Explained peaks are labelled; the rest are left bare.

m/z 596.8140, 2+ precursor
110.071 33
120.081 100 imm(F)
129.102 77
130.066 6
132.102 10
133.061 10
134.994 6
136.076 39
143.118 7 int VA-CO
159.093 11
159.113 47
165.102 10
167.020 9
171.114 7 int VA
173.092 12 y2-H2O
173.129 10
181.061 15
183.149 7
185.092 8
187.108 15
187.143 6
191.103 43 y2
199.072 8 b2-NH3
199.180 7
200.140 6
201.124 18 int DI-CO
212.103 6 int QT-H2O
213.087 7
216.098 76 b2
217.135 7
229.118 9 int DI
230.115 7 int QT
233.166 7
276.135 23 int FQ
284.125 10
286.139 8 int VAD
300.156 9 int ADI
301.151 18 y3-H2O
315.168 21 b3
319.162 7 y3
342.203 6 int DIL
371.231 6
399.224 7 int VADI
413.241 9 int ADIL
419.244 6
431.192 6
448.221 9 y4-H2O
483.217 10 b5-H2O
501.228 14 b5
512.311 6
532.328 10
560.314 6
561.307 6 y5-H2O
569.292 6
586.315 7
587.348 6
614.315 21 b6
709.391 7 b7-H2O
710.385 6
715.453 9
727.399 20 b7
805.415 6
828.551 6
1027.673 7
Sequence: SQVADILFQTA 0.99
Modifications: none; Chemical formula: C53H85N13O18; Precursor mass error: -0.1 ppm; Bond coverage: 7 of 10; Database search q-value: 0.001; Source protein: Uridine 5'-monophosphate synthase (UMPS, P11172); Location: 51-61; Measured neutral mass: 1191.613 Da; Stretches of unproven order: S1-Q2, A4-D5, T10-A11

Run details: Species in the dataset: Escherichia coli and Homo sapiens. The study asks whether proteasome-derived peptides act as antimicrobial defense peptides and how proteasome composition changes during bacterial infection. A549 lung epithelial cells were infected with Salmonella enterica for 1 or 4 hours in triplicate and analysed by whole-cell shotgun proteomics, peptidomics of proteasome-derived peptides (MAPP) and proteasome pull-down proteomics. No protease was added before measurement. Spectra from Orbitrap Exploris 480, fragmentation method HCD.